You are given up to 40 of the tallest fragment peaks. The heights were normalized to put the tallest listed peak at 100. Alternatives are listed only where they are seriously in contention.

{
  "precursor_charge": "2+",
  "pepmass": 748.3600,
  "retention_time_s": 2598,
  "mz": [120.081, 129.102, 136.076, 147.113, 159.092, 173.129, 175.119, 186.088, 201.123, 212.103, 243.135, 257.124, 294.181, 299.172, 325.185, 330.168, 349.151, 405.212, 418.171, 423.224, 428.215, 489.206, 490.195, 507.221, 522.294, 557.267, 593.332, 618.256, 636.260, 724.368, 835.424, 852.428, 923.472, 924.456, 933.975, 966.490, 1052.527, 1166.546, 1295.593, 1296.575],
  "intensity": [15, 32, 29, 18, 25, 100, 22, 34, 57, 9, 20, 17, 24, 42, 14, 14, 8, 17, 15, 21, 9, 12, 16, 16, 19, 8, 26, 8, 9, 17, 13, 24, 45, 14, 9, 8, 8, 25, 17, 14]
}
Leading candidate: SLEDQAQMAVEFK, probability 99%
Modified residues: none
Molecular formula: C64H102N16O23S
Intensity explained: 58%
Backbone bonds with an ion: 10 of 12
Source protein: Hyaluronidase-1 (HYAL1, Q12794)
Residues: 405-417
Observed mass: 1494.705 Da
Residues the ladder does not order: S1-L2, D4-Q5
Marked peaks: 173.129 = a2, 201.123 = b2, 923.472 = y8, 129.102 = y1-H2O, 593.332 = y5, 1166.546 = y10, 852.428 = y7, 294.181 = y2, 423.224 = y3, 243.135 = int LE, 522.294 = y4, 147.113 = y1, 724.368 = y6, 1295.593 = y11, 405.212 = y3-H2O, 120.081 = Imm-F, 330.168 = b3

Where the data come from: Species: Homo sapiens. Acquired with HCD fragmentation.